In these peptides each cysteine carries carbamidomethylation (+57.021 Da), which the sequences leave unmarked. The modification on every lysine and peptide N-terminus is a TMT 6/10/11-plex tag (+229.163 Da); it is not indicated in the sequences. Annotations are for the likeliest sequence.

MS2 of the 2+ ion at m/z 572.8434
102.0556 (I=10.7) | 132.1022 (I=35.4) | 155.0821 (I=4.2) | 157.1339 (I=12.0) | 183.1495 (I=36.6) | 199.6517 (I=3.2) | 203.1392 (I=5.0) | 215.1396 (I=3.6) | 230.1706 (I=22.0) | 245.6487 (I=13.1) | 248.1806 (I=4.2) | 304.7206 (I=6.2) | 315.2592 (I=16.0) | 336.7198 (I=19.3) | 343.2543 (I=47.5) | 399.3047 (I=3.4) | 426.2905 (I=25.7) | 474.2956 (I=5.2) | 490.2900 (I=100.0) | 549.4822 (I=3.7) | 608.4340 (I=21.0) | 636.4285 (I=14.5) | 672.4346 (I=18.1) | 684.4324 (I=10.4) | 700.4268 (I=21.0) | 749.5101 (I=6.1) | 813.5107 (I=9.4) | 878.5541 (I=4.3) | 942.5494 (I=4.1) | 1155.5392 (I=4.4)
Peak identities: 132.1022 y1, 203.1392 y2, 343.2543 b1, 490.2900 b2, 700.4268 b4, 813.5107 b5, 942.5494 b6, 426.2905 b2-CH4SO, 636.4285 b4-CH4SO, 749.5101 b5-CH4SO, 878.5541 b6-CH4SO, 315.2592 a1, 672.4346 a4, 102.0556 imm E, 230.1706 cleaved tag
Potential peptides:
1) LM[Oxidation]PILEAI | 0.95
Modified residues: oxidation on M2
Calculated monoisotopic mass: 1143.6776 Da
Explained intensity: 69%
Source protein: Apolipoprotein A-Ib (apoa1b, A0A0R4IKF0)
Position in protein: 179-186
Organism: Danio rerio
Residues whose order the peaks leave open: P3-I4

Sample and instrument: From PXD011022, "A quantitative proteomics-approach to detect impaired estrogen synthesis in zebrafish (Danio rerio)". Organism(s): Danio rerio. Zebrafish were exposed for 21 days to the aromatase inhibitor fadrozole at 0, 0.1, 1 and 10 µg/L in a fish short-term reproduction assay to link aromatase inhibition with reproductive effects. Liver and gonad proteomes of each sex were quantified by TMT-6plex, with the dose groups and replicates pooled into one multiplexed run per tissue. For digestion, trypsin was used. MS used: Q Exactive.